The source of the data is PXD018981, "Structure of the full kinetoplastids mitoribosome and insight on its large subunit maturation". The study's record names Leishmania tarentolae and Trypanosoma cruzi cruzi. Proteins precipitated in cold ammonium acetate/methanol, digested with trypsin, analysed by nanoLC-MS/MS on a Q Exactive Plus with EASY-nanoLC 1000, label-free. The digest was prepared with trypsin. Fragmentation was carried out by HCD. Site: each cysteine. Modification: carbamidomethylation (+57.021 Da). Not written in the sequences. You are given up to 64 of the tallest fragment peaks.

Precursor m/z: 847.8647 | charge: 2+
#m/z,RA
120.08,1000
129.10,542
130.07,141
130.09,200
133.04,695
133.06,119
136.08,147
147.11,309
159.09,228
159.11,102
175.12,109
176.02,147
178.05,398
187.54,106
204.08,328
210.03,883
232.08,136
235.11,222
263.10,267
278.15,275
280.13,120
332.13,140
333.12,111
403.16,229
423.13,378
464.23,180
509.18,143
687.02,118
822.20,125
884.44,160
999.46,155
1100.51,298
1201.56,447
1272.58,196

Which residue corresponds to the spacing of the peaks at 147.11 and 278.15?
The peaks are 131.04 apart, matching methionine (M) with residue mass 131.04.

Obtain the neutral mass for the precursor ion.
Using (m/z − 1.00728) × 2, the mass is 1693.715 Da.

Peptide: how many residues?
13 residues long.

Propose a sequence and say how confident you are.
1. FDCATTDYEKWMK: 0.99

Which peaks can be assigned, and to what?
imm(F) (120.08) | y1-H2O (129.10) | y1-NH3 (130.09) | imm(C(cam)) (133.04) | imm(Y) (136.08) | y1 (147.11) | imm(W) (159.09) | internal CA-CO (204.08) | internal CA (232.08) | a2 (235.11) | b2 (263.10) | y2 (278.15) | internal CAT (333.12) | b3 (423.13) | y3 (464.23) | y6 (884.44) | y7 (999.46) | y8 (1100.51) | y9 (1201.56) | y10 (1272.58)

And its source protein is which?
40S ribosomal protein S15a (LtaPh_2919100, A0A640KMH9, Leishmania tarentolae), residues 79 to 91 (shared; other genes: 1).

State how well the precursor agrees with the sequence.
With a calculated m/z of 847.8631, the error comes to +1.9 ppm.